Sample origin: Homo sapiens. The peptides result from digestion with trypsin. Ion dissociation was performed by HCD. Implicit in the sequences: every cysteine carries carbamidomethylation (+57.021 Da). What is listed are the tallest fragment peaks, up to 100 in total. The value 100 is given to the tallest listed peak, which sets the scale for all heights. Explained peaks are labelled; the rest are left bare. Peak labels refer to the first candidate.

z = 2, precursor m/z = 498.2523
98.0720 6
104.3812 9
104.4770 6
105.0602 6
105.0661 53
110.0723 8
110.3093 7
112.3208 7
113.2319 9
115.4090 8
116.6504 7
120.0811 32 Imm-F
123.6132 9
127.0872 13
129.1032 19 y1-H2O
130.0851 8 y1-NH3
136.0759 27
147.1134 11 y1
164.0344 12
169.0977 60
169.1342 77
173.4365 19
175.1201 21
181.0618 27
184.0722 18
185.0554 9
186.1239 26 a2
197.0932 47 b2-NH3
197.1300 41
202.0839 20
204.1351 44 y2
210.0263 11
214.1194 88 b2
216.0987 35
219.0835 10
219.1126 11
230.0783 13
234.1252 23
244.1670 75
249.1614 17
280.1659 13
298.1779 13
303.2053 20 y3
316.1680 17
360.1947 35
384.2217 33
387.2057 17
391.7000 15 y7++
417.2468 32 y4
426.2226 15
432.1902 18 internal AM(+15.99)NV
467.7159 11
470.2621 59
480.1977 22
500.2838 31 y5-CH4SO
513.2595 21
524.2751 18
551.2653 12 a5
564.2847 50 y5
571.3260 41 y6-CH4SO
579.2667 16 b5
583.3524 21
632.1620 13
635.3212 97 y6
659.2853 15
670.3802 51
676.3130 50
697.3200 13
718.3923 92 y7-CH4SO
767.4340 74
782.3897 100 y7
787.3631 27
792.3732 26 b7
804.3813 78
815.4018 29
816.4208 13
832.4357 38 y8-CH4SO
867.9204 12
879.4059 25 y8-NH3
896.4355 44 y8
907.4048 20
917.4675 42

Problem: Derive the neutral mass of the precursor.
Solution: Result 994.490 Da; calc: (m/z − 1.00728) × 2.

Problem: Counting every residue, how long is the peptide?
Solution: Number of residues: 9.

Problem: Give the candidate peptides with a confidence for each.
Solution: VNFAM(+15.99)NVGK
Probability: 99%
Runners-up: -

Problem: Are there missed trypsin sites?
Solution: None were missed.

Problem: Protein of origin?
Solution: Pyruvate kinase PKM (PKM, P14618), residues 490 to 498.